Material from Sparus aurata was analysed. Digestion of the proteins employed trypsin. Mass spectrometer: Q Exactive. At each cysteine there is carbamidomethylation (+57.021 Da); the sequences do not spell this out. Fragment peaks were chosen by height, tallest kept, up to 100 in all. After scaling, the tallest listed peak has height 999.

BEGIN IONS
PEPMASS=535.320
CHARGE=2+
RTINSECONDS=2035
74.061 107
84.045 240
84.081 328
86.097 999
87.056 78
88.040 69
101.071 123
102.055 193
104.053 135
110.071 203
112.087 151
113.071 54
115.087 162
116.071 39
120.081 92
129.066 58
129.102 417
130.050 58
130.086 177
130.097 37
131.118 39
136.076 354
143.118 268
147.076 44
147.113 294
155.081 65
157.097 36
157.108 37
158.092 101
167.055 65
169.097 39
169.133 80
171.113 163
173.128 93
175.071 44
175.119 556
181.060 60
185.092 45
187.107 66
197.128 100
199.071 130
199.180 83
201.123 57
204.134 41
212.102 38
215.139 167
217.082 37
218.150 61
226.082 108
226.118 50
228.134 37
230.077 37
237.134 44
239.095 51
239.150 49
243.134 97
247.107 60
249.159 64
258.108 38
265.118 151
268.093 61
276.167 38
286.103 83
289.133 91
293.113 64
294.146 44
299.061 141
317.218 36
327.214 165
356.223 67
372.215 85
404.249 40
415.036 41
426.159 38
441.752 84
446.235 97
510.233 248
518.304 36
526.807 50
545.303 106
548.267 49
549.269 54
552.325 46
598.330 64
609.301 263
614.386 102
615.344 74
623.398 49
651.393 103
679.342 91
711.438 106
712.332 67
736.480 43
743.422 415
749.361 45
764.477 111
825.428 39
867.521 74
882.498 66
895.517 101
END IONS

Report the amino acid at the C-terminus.
It is arginine (R).

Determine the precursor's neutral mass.
1068.625 Da, the result of (m/z minus 1.00728) times 2.

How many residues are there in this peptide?
The peptide has 9 residues.

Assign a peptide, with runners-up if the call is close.
AVRPQVLMR (prob. 0.99)

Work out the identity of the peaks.
y(1) +R = 175.119 | y(6) = 743.422 | y(6) 2+ = 372.215 | b(2) +AV = 171.113 | b(3) +R = 327.214 | b(5) +PQ = 552.325 | b(6) +V = 651.393 | b(7) +L = 764.477 | b(8) +M = 895.517 | y(1)-H2O = 157.108 | y(1)-NH3 = 158.092 | y(2)-NH3 = 289.133 | y(7)-NH3 = 882.498 | y(7)-NH3 2+ = 441.752 | a(2) = 143.118 | a(6) = 623.398 | a(7) = 736.480 | a(8) = 867.521 | precursor-NH3 2+ = 526.807 | Q-NH3 immonium = 84.045 | L/I immonium = 86.097 | Q immonium = 101.071 | M immonium = 104.053 | R-NH3 immonium = 112.087
Apparently also in the isolation window: ENDPPISVAK, 2+, precursor 535.28. Ions: y(1) = 147.113 | y(2) = 218.150 | y(3) = 317.218 | y(4) = 404.249 | y(6) = 614.386 | y(7) = 711.438